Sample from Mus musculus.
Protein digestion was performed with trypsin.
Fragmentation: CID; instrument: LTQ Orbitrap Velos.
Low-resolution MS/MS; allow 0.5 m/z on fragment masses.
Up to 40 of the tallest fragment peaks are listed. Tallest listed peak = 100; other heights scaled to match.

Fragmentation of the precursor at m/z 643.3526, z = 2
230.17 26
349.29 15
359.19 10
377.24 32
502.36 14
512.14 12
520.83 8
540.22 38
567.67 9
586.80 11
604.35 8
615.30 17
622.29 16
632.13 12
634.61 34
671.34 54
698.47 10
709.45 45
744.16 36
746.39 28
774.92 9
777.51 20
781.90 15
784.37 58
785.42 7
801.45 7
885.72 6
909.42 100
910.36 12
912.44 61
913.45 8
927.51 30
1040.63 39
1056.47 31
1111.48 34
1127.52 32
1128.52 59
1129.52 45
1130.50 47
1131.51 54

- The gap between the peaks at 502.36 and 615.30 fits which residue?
  Here the gap is 112.94, a match for leucine or isoleucine (L/I) with its residue mass of 113.08.

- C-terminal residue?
  The residue is arginine (R).

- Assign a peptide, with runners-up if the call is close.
  1. (+229.16)-FYMLQQAR (confidence 0.99)

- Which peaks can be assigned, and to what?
  m/z 502.36: y4
m/z 615.30: y5
m/z 746.39: y6
m/z 909.42: y7
m/z 377.24: b1
m/z 540.22: b2
m/z 671.34: b3
m/z 784.37: b4
m/z 912.44: b5
m/z 1040.63: b6
m/z 1111.48: b7
m/z 349.29: a1
m/z 512.14: a2
m/z 634.61: prec-18^2+
m/z 785.42: b4 isotope
m/z 910.36: y7 isotope
m/z 913.45: b5 isotope

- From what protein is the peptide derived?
  Utrophin (Utrn, E9Q6R7), residues 2357 to 2364.

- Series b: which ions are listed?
  b1, b2, b3, b4, b5, b6 and b7.

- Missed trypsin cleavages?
  None present.

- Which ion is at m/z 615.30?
  The peak at m/z 615.30 is assigned to y5, which represents the last 5 residues (LQQAR), charge 1+.